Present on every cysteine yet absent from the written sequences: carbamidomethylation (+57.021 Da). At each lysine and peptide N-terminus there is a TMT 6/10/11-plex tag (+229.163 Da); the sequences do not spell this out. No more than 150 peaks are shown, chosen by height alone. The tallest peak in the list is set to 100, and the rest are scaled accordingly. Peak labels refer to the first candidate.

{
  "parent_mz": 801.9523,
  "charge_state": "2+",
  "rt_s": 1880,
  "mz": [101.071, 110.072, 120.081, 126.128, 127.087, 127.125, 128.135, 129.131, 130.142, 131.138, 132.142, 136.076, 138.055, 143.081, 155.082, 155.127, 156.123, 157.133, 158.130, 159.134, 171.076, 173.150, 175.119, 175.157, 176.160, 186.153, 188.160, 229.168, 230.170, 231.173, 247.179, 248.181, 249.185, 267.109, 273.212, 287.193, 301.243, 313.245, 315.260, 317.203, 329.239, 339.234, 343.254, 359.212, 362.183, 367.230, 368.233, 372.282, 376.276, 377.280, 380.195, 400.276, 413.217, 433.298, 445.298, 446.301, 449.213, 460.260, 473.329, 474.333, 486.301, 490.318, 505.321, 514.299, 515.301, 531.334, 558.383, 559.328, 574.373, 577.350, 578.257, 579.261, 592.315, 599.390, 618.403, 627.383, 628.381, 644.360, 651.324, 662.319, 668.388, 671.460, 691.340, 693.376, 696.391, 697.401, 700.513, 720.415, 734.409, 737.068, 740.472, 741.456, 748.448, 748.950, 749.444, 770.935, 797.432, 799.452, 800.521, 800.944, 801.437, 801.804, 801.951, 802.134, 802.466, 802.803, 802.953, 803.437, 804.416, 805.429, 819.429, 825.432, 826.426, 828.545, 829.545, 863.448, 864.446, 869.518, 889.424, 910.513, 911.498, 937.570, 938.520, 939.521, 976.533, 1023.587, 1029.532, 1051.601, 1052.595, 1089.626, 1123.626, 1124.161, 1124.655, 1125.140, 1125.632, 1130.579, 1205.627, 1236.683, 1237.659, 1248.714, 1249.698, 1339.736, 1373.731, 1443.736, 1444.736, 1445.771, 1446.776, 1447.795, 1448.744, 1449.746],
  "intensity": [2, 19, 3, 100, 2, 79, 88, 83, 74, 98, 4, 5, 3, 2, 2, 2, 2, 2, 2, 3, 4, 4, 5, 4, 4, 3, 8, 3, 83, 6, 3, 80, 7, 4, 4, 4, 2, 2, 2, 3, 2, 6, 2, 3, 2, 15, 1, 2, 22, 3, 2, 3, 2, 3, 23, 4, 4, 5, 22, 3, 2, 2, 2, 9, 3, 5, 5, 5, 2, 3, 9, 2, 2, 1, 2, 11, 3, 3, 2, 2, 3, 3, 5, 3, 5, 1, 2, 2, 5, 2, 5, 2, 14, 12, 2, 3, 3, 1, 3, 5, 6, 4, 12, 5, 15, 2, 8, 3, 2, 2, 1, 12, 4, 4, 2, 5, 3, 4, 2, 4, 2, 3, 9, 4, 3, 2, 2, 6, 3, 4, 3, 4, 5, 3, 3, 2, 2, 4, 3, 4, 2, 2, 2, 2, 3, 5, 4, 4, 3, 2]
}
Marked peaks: 110.072: H immonium, 120.081: F immonium, 126.128: tag reporter, 127.125: tag reporter, 128.135: tag reporter, 129.131: tag reporter, 130.142: tag reporter, 131.138: tag reporter, 132.142: tag reporter 13C, 230.170: tag ion, 231.173: tag ion 13C, 339.234: a1, 367.230: b1, 368.233: b1 13C, 376.276: y1, 377.280: y1 13C, 473.329: y2, 474.333: y2 13C, 486.301: a2, 514.299: b2, 515.301: b2 13C, 574.373: y3, 599.390: a3, 627.383: b3, 628.381: b3 13C, 734.409: y4, 740.472: b4, 863.448: y5, 864.446: y5 13C, 869.518: b5, 976.533: y6, 1029.532: b6, 1089.626: y7, 1130.579: b7, 1236.683: y8
Rank 1: HFLIECTPK (confidence 90%)
PTMs: only the fixed ones | Monoisotopic mass: 1601.9005 Da | Mass error: -6.5 ppm | Matched intensity: 60% | Bond coverage: 8 of 8 | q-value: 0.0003 | Taxon: Homo sapiens | Order taken from the database: none

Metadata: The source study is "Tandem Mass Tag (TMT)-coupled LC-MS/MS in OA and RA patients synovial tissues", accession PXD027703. Material from Homo sapiens was analysed. enzyme=trypsin. Measured on Q Exactive (HCD).